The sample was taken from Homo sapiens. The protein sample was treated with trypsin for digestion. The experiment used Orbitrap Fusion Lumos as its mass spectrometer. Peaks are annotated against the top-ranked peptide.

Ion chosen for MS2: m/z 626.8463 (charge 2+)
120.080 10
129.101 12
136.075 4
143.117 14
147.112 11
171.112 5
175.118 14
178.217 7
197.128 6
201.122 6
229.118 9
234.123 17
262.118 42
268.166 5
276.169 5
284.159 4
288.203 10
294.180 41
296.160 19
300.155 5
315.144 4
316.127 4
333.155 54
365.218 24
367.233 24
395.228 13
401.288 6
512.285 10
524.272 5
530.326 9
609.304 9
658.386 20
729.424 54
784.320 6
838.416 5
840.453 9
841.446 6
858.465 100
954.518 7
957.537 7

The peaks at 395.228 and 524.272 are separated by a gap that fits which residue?
Gap 129.044: glutamate (E), residue mass 129.043.

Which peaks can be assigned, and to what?
143.117 = internal AV-CO | 171.112 = internal AV | 175.118 = y1 | 197.128 = a2 | 201.122 = internal VE-CO | 229.118 = internal VE | 268.166 = a3 | 288.203 = y2 | 296.160 = b3 | 300.155 = internal AVE | 365.218 = y6++ | 367.233 = a4 | 395.228 = b4 | 401.288 = y3 | 524.272 = b5 | 530.326 = y4 | 658.386 = y5 | 729.424 = y6 | 840.453 = y7-H2O | 841.446 = y7-NH3 | 858.465 = y7 | 957.537 = y8

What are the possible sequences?
[Gln->pyro-Glu]-QIAVEAQEILR
Confidence in the match: 99%